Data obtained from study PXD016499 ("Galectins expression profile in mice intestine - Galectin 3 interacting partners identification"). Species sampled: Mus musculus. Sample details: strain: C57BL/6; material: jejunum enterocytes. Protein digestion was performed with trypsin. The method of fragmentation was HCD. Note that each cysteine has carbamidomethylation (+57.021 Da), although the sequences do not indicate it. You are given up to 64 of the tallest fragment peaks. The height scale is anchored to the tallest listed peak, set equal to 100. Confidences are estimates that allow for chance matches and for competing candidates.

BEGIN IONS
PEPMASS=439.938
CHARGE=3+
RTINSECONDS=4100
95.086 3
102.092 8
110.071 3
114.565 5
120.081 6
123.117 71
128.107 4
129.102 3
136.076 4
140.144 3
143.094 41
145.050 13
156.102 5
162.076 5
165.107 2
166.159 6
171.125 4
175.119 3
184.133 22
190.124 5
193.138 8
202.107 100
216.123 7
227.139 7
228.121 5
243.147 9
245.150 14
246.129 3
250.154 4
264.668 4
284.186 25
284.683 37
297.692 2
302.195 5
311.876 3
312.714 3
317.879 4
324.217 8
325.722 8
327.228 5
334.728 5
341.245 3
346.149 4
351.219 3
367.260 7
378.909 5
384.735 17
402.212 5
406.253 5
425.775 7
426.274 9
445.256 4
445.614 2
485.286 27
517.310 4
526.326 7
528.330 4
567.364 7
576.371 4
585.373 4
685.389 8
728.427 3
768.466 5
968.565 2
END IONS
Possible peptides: {"HIPIQVILATGR": 0.60, "something unlisted": 0.40}
Neutral mass: 1316.792 Da
Fragment annotation: Imm-H (110.07); y(1) (175.12); y(5)-H2O++ (250.15); y(5) (517.31)